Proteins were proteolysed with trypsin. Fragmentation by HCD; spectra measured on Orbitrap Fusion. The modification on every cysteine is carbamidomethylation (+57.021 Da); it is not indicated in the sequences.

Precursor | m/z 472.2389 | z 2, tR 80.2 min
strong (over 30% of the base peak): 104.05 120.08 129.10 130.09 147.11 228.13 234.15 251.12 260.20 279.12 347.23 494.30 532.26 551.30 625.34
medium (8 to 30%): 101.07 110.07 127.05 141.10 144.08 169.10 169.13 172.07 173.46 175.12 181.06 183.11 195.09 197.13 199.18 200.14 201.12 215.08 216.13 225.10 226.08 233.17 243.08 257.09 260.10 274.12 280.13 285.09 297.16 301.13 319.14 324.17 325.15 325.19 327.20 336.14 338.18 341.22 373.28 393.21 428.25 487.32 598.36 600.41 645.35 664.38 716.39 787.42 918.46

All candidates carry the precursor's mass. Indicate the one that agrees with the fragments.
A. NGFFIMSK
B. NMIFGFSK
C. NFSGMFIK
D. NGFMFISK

Choice D, NGFMFISK.

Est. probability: 99%
Matched peaks: y1+ 147.11, y2+ 234.15, y3+ 347.23, y4+ 494.30, y5+ 625.34, b2+ 172.07, b3+ 319.14, y1-H2O+ 129.10, y1-NH3+ 130.09, y2-H2O+ 216.13, b3-H2O+ 301.13, a2+ 144.08, int(GFM) 336.14, immonium M 104.05, immonium F 120.08
Likely interfering peptide: APVQVMAALGHYR [z=3] - b2+ 169.10, y1+ 175.12, y2+ 338.18, y4+ 532.26, y5+ 645.35, y6+ 716.39, y7+ 787.42, y8+ 918.46